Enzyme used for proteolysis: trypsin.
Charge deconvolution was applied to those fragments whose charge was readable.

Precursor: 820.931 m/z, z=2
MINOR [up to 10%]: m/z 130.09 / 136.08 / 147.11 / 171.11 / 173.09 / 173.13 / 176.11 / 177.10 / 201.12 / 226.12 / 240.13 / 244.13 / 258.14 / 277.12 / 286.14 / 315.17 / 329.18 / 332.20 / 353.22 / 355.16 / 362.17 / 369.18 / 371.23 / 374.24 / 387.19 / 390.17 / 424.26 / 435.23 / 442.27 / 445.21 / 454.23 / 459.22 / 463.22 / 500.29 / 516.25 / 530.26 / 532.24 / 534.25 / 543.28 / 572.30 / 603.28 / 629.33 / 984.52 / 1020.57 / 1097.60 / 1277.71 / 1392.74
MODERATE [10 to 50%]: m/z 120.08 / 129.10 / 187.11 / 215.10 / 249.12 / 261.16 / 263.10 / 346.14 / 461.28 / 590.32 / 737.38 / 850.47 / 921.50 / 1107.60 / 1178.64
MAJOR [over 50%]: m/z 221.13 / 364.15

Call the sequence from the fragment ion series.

The precursor, m/z 820.931 with charge state 2+, has neutral mass 1639.847 Da.

The y ladder begins at 19.018 (water plus a proton) and is read from the C-terminus:
y1 147.11: +128.09 = K
y2 261.16: +114.05 = N
y3 374.24: +113.08 = L/I
y4 461.28: +87.04 = S
y5 590.32: +129.04 = E
y6 737.38: +147.06 = F
y7 850.47: +113.09 = L/I
y8 921.50: +71.03 = A
y9 1020.57: +99.07 = V
y10 1107.60: +87.03 = S
y11 1178.64: +71.04 = A
y12 1277.71: +99.07 = V
y13 1392.74: +115.03 = D
MH+ minus the last y ion: 248.11 = a gap that may be F + T (this step gives no order)

For the b series, read from the N-terminus and start from a proton (1.007):
b2 249.12: +248.11 = a gap that may be F + T (this step gives no order)
b3 364.15: +115.03 = D
b4 463.22: +99.07 = V
b5 534.25: +71.03 = A

What the steps support is [248.11 Da]DVASVALFESLNK; they leave the rest open. Mass does not tell L from I, so L stands for either.

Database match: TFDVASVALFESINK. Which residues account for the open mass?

248.11: TF, 248.116 by calculation
Calculated mass 1639.846 Da; observed 1639.847 Da.

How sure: 0.99
Annotation:
ion	m/z
Imm-F	120.08
y1-H2O	129.10
y1-NH3	130.09
y1	147.11
internal VA	171.11
internal SI-CO	173.13
internal SV	187.11
internal SI	201.12
internal DV	215.10
a2	221.13
internal VAS-H2O	240.13
y2-NH3	244.13
b2	249.12
internal VAS	258.14
y2	261.16
internal FD	263.10
internal FE	277.12
internal DVA	286.14
internal SIN	315.17
internal ASVA	329.18
internal ALF	332.20
b3-H2O	346.14
internal FDV	362.17
b3	364.15
internal SVAL	371.23
y3	374.24
a4	435.23
b4-H2O	445.21
y4	461.28
b4	463.22
b5-H2O	516.25
b5	534.25
y5-H2O	572.30
y5	590.32
b6-H2O	603.28
y6	737.38
y7	850.47
y8	921.50
y9	1020.57
y10	1107.60
y11	1178.64
y12	1277.71
y13	1392.74